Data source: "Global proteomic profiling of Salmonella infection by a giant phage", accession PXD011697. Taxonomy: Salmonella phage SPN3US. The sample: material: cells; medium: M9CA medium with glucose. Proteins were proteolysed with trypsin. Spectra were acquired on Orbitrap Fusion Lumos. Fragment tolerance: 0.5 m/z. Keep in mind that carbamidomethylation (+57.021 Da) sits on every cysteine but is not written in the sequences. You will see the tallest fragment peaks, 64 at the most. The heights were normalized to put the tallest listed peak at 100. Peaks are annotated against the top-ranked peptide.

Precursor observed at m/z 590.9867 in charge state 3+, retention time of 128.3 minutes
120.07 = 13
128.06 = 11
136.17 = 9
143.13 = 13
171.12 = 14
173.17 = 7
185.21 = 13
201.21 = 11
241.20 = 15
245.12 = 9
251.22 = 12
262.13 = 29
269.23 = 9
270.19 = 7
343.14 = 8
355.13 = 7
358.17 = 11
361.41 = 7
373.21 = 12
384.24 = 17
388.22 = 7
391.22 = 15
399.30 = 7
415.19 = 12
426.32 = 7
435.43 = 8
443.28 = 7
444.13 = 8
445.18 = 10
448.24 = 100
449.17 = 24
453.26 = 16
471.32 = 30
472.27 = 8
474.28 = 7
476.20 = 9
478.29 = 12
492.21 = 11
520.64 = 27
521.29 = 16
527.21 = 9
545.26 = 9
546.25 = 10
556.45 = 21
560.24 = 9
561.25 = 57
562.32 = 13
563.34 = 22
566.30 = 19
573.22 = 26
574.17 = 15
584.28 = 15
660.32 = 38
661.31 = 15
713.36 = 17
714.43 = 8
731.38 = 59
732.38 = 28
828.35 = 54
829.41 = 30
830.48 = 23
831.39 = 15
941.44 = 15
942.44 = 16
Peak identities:
* 128.06 = a1
* 241.20 = a2
* 245.12 = y2-NH3
* 262.13 = y2
* 269.23 = b2
* 373.21 = y3-H2O
* 384.24 = b3
* 391.22 = y3
* 443.28 = a4
* 448.24 = y4
* 449.17 = y4 isotope
* 453.26 = b4-H2O
* 471.32 = b4 or b8++
* 556.45 = b10++
* 561.25 = y5
* 562.32 = y5 isotope
* 566.30 = b5-H2O
* 584.28 = b5
* 660.32 = y6
* 661.31 = y6 isotope
* 713.36 = b6
* 714.43 = b6 isotope
* 731.38 = y7
* 732.38 = y7 isotope
* 828.35 = b7
* 829.41 = b7 isotope
* 941.44 = b8
Possible peptides:
* [Acetyl]-LLDSLEDIVAVLGESR	85%
Formula: C77H131N19O28
Share of listed intensity explained: 61%
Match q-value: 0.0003